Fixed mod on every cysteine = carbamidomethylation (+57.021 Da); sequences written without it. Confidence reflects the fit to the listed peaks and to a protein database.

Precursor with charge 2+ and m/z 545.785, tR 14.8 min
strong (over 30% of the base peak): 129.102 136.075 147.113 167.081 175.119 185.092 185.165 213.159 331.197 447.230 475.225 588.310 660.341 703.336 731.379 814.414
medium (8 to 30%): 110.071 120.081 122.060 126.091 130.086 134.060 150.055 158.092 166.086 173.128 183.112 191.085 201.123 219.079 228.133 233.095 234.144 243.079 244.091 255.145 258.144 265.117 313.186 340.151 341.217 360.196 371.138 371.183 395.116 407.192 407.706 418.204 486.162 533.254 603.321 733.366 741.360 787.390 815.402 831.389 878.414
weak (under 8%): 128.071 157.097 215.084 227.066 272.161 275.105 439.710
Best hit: LVM(ox)AGGVSANR
Confidence: 0.90
Modified residues: oxidation on M3 | Elemental formula: C44H79N15O15S | Intensity explained: 36% | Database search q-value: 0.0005 | Precursor neutral mass: 1089.555 Da
What each peak is: {"b8": 731.379, "y7": 660.341, "a2": 185.165, "y1": 175.119, "y9-64": 814.414, "y4": 447.230, "b2": 213.159, "y9": 878.414, "b3": 360.196, "y6": 603.321, "y1-17": 158.092, "internal-VSA": 258.144, "y9^2+": 439.710}

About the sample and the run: Enzymatic digestion was performed using trypsin. The instrument in this experiment was Q Exactive; ions were fragmented by HCD.